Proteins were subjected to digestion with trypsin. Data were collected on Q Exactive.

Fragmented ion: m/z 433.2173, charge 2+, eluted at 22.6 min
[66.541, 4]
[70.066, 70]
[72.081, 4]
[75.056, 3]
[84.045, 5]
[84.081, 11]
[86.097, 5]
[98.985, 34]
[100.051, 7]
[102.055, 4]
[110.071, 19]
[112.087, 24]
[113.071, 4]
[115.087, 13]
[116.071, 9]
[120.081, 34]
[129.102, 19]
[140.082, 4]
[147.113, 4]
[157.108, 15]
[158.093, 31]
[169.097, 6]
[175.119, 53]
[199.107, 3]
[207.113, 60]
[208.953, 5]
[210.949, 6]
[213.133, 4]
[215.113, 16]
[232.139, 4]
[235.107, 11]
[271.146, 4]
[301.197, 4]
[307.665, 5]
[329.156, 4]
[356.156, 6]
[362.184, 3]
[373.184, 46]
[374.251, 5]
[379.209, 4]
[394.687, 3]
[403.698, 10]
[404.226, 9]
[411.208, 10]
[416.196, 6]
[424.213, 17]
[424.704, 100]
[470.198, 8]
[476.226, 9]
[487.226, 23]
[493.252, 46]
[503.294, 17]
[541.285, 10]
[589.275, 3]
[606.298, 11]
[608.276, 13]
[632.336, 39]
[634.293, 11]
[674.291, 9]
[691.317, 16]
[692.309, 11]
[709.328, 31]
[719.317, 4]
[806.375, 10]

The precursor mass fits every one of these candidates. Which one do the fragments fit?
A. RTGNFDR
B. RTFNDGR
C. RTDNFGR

C, namely RTDNFGR. Compare the matched b and y ions: 5 for A, 6 for B and 10 for C.

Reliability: 99%
Peak assignments: y1 = 175.119; y2 = 232.139; y3 = 379.209; y4 = 493.252; y5 = 608.276; y6 = 709.328; b3 = 373.184; b4 = 487.226; b5 = 634.293; b6 = 691.317; y1-H2O = 157.108; y1-NH3 = 158.093; y2-NH3 = 215.113; y3-NH3 = 362.184; y4-NH3 = 476.226; y6-NH3 = 692.309; b3-NH3 = 356.156; b4-NH3 = 470.198; b6-NH3 = 674.291; a5 = 606.298; precursor-H2O 2+ = 424.213; precursor-NH3 2+ = 424.704; imm. R-NH3 = 112.087; imm. F = 120.081